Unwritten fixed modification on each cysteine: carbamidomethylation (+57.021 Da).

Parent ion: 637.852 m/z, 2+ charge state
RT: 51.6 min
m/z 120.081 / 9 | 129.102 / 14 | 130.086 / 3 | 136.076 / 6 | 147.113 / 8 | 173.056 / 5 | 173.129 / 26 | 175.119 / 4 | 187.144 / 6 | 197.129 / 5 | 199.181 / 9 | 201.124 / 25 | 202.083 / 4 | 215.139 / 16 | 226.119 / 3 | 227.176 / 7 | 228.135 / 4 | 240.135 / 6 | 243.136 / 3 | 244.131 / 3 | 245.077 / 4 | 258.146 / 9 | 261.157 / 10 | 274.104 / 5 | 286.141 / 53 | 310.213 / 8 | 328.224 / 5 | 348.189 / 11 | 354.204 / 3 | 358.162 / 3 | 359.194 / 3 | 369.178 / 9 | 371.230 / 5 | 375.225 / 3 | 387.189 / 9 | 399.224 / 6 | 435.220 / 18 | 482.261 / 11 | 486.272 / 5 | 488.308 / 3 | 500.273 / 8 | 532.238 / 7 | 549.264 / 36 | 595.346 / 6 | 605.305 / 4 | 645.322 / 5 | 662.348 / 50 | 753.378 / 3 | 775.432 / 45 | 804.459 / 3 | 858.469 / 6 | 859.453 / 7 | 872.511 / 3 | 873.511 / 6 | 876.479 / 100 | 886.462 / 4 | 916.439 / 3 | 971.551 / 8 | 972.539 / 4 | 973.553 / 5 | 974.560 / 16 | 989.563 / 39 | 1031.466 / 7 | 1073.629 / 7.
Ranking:
1) GDILTLLNSSNK: 99%
Mods: none | Molecular formula: C54H95N15O20 | Explained intensity: 74% | Backbone bonds with an ion: 10 of 11 | Neutral mass: 1273.689 Da
Identified fragments:
m/z 120.081 / 9 <?> | 129.102 / 14 <y1-H2O> | 130.086 / 3 <y1-NH3> | 136.076 / 6 <?> | 147.113 / 8 <y1> | 173.056 / 5 <b2> | 173.129 / 26 <?> | 175.119 / 4 <?> | 187.144 / 6 <internal-LT-CO> | 197.129 / 5 <internal-LT-H2O> | 199.181 / 9 <internal-IL-CO> | 201.124 / 25 <?> | 202.083 / 4 <internal-NS> | 215.139 / 16 <internal-LT> | 226.119 / 3 <?> | 227.176 / 7 <internal-IL> | 228.135 / 4 <internal-LN> | 240.135 / 6 <?> | 243.136 / 3 <?> | 244.131 / 3 <y2-NH3> | 245.077 / 4 <?> | 258.146 / 9 <a3> | 261.157 / 10 <y2> | 274.104 / 5 <?> | 286.141 / 53 <b3> | 310.213 / 8 <internal-ILT-H2O> | 328.224 / 5 <internal-ILT> | 348.189 / 11 <y3> | 354.204 / 3 <?> | 358.162 / 3 <?> | 359.194 / 3 <?> | 369.178 / 9 <?> | 371.230 / 5 <a4> | 375.225 / 3 <?> | 387.189 / 9 <?> | 399.224 / 6 <b4> | 435.220 / 18 <y4> | 482.261 / 11 <b5-H2O> | 486.272 / 5 <?> | 488.308 / 3 <?> | 500.273 / 8 <b5> | 532.238 / 7 <y5-NH3> | 549.264 / 36 <y5> | 595.346 / 6 <b6-H2O> | 605.305 / 4 <?> | 645.322 / 5 <y6-NH3> | 662.348 / 50 <y6> | 753.378 / 3 <?> | 775.432 / 45 <y7> | 804.459 / 3 <?> | 858.469 / 6 <y8-H2O> | 859.453 / 7 <y8-NH3> | 872.511 / 3 <?> | 873.511 / 6 <?> | 876.479 / 100 <y8> | 886.462 / 4 <?> | 916.439 / 3 <?> | 971.551 / 8 <y9-H2O> | 972.539 / 4 <y9-NH3> | 973.553 / 5 <?> | 974.560 / 16 <?> | 989.563 / 39 <y9> | 1031.466 / 7 <?> | 1073.629 / 7 <?>.

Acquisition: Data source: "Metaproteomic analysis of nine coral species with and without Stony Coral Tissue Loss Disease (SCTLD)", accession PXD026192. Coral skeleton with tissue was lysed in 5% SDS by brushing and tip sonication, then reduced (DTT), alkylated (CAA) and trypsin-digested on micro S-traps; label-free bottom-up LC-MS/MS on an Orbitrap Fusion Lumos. Sample conditions: organism: Meandrina meandrites; material: coral nubbin (tissue with skeleton). Digestion of the proteins employed trypsin. Tandem mass spectra were obtained on Orbitrap Fusion Lumos.